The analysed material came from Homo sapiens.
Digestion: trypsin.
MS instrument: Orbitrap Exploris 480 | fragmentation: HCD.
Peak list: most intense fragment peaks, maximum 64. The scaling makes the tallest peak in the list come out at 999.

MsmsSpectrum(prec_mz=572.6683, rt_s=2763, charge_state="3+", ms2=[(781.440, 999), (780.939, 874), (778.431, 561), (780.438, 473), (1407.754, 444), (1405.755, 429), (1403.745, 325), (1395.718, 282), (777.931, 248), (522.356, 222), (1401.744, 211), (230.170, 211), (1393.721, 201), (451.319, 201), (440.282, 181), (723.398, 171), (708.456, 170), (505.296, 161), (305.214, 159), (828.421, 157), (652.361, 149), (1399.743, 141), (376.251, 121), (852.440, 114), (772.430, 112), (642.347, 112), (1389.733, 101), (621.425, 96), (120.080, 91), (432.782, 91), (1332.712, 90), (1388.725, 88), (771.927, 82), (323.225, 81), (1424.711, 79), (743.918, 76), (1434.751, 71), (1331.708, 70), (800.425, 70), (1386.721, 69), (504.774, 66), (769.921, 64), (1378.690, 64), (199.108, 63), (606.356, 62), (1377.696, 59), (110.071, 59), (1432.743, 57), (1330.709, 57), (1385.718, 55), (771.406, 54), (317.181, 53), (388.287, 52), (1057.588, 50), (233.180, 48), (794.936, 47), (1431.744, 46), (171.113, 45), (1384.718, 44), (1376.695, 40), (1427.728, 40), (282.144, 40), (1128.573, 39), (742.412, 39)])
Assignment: (tmtpro)-AEFAERSVAK(tmtpro) [99%]
PTMs: a TMTpro tag on the N-terminus and a TMTpro tag on K10
Chemical formula: C64[13C]14H128N16[15N]4O22
Theoretical neutral mass: 1714.9863 Da
Precursor error: -1.9 ppm
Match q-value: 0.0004
Neutral mass: 1714.983 Da
Fragment matches:
120.080  F immonium
305.214  whole tag
376.251  b1
432.782  y5++
451.319  y1
504.774  b6++
505.296  b2
522.356  y2
606.356  y8++
621.425  y3
652.361  b3
708.456  y4
723.398  b4
852.440  b5